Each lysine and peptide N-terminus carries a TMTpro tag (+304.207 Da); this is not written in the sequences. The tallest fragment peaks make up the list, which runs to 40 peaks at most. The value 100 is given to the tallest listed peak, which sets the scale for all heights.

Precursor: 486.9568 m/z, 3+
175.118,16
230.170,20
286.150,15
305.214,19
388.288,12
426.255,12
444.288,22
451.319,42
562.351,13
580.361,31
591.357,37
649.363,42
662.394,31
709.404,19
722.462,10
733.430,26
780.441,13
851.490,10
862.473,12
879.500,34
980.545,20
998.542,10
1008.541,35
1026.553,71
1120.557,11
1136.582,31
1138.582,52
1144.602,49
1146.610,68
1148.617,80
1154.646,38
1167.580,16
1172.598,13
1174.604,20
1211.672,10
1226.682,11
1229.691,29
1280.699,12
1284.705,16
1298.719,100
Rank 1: RFAAEEK (0.99)
Monoisotopic mass: 1457.8488 Da; Error: -0.1 ppm; Bonds covered: 5 of 6; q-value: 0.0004; Protein match: Titin (Ttn, A2ASS6); Location: 10349-10355; Neutral mass: 1457.849 Da
Fragment matches:
* 305.214 = tag ion
* 451.319 = y1
* 562.351 = y2-H2O
* 580.361 = y2
* 591.357 = b2-NH3
* 662.394 = b3-NH3
* 709.404 = y3
* 733.430 = b4-NH3
* 780.441 = y4
* 862.473 = b5-NH3
* 879.500 = b5
* 980.545 = y6-H2O
* 998.542 = y6
* 1008.541 = b6

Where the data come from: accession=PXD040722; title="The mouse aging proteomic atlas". The biological material was derived from Mus musculus. Experimental condition: strain: C57BL/6J; genotype: wild type; mixed in run: ages 6, 15, 24 and 30 months. Digested with trypsin. Data were collected on Orbitrap Fusion Lumos.